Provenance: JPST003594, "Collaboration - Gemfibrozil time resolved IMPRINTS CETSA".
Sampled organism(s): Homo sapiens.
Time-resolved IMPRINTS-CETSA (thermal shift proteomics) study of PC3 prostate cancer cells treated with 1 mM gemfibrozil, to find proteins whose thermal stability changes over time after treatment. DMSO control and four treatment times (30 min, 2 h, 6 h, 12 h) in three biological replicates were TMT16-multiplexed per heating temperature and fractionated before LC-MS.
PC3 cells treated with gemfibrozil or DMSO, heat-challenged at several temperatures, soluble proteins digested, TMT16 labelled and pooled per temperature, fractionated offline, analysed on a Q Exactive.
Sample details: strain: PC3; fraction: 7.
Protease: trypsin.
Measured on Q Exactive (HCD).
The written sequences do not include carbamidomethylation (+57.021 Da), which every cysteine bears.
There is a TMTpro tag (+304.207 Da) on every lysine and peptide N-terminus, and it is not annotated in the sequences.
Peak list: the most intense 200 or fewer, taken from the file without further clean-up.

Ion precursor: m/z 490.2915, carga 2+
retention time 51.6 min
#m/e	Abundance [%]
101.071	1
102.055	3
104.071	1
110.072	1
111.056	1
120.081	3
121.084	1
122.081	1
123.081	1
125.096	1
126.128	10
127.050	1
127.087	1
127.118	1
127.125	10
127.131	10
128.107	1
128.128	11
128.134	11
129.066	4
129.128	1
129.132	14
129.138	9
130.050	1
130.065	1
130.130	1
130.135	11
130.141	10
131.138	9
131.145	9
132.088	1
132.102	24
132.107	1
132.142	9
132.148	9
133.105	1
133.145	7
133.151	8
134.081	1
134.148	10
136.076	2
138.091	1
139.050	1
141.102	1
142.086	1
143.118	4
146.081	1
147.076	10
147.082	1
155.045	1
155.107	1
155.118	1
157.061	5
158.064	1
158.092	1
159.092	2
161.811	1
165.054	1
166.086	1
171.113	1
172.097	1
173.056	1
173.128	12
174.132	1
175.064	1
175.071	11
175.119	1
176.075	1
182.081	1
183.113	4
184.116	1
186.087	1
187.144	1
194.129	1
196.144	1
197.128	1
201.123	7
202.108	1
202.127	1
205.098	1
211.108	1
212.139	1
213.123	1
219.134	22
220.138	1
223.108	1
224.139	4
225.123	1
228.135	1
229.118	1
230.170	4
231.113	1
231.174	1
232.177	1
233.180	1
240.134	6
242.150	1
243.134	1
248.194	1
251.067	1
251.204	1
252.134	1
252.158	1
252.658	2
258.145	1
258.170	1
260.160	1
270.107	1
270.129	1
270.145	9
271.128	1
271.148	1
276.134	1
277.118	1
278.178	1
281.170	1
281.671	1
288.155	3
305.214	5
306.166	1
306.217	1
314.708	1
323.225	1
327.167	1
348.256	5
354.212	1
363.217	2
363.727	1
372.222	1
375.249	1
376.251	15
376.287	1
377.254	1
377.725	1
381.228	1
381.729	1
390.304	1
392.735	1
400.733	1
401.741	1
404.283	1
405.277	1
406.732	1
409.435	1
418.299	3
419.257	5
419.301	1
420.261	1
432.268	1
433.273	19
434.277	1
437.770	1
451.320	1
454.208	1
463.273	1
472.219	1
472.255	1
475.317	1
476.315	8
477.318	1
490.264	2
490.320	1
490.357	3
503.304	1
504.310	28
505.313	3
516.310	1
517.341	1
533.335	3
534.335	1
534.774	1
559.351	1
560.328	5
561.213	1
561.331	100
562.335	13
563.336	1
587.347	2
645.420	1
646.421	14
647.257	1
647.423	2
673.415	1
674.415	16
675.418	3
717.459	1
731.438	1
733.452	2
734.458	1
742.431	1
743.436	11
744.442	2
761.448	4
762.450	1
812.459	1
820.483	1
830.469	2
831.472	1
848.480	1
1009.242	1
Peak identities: internal GA-28 (101.071); reporter (126.128); reporter (127.125); reporter (127.131); reporter (128.128); reporter (128.134); internal GA (129.066); reporter (129.128); reporter (129.132); reporter (129.138); reporter (130.130); reporter (130.135); reporter (130.141); reporter (131.138); reporter (131.145); reporter (132.142); reporter (132.148); reporter (133.145); reporter (133.151); reporter (134.148); internal GL-28 (143.118); internal SS-28 (147.076); internal SS-18 (157.061); internal SS-18+i (158.064); internal GL (171.113); internal SS (175.071); internal SS+i (176.075); internal GAG (186.087); y2-18 (201.123); y2-18+i (202.127); y2 (219.134); y2+i (220.138); internal GLS-18 (240.134); internal AGL (242.150); internal GLS (258.145); y3-18 (288.155); tag ion (305.214); y3 (306.166); tag ion+i (306.217); a1 (348.256); b1 (376.251); b1+i (377.254); a2 (405.277); b2 (433.273); b2+i (434.277); a3 (476.315); a3+i (477.318); b3 (504.310); b3+i (505.313); a4 (533.335); a4+i (534.335); b4 (561.331); b4+i (562.335); b4+2i (563.336); a5 (646.421); a5+i (647.423); b5 (674.415); b5+i (675.418); a6 (733.452); a6+i (734.458); b6-18 (743.436); b6-18+i (744.442); b6 (761.448); b6+i (762.450); a7 (820.483); b7-18 (830.469); b7-18+i (831.472); b7 (848.480)
Match: AGAGLSSL (prob. 99%)
Modified residues: only the fixed ones
Theoretical neutral mass: 978.5671 Da
Matched intensity: 76%
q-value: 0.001
Order not fixed by the main ion series: none